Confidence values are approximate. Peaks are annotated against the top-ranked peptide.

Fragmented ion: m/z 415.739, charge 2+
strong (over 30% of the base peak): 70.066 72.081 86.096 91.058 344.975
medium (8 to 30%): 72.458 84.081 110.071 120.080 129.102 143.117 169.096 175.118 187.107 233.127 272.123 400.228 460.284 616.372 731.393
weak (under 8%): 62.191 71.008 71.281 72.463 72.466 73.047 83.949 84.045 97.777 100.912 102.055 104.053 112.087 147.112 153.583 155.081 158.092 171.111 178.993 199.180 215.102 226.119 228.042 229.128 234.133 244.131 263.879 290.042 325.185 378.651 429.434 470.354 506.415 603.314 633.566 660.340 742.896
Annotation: 175.118 = y1, 460.284 = y4, 616.372 = y6, 731.393 = y7, 215.102 = b2, 272.123 = b3, 158.092 = y1-NH3, 229.128 = y2-NH3, 187.107 = a2, 244.131 = a3, 72.081 = imm. V, 86.096 = imm. L/I, 112.087 = imm. R-NH3
Suggested sequence: VDGVITAR (almost certain)
PTMs: none
Monoisotopic mass: 829.4658 Da
Intensity explained: 43%
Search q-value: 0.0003
From protein: GTP pyrophosphokinase (relA, A0A0K2GGB9)
Protein's organism: Nitrospira moscoviensis
Neutral mass: 829.463 Da
Order not fixed by the main ion series: I5-A7

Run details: Sample organism: Nitrospira moscoviensis. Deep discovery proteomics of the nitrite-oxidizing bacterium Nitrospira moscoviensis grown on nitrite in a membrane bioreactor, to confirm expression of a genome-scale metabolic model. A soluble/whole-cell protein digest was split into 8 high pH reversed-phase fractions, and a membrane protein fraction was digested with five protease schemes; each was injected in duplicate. Sample conditions: run type: fraction series; strain: M-1; genome: NZ_CP011801.1; material: cells; medium: NOB mineral salts medium with nitrite; setting: membrane bioreactor, steady state; extract: soluble protein fraction, high pH reversed-phase fractionated; fraction: high pH fraction 8. The protein sample was treated with trypsin for digestion. The mass spectrometer was Q Exactive.